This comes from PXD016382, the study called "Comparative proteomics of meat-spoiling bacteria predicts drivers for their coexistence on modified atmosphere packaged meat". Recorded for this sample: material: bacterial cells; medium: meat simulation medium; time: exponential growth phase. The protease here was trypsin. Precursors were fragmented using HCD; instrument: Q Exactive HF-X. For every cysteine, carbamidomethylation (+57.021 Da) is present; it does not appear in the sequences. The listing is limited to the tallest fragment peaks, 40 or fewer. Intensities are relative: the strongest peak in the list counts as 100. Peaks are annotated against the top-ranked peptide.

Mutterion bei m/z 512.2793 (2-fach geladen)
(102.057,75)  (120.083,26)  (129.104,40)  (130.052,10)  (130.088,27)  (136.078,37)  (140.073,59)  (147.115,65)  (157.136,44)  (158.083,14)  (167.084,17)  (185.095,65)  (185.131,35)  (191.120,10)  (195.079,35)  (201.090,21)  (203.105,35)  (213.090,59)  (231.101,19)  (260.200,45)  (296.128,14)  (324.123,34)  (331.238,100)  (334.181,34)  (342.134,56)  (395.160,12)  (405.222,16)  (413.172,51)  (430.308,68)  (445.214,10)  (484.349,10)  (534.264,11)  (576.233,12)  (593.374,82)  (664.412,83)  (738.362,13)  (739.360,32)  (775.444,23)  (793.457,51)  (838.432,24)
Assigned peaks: 102.06 (a1), 129.10 (y1-H2O), 130.09 (y1-NH3), 136.08 (imm Y), 147.12 (y1), 157.14 (AL-CO internal), 185.13 (AL internal), 201.09 (EA internal), 203.11 (a2), 213.09 (b2-H2O), 231.10 (b2), 260.20 (y2), 331.24 (y3), 334.18 (AYV internal), 342.13 (b3-H2O), 413.17 (b4-H2O), 430.31 (y4), 576.23 (b5-H2O), 593.37 (y5), 664.41 (y6), 775.44 (y7-H2O), 793.46 (y7)
Peptide: ETEAYVALK (confidence 99%)
Modified residues: none
Monoisotopic mass: 1022.5284 Da
Error: +15.2 ppm
Intensity explained: 72%
Backbone bonds with an ion: 7 of 8
Protein's organism: Carnobacterium maltaromaticum
Order not fixed by the main ion series: E1-T2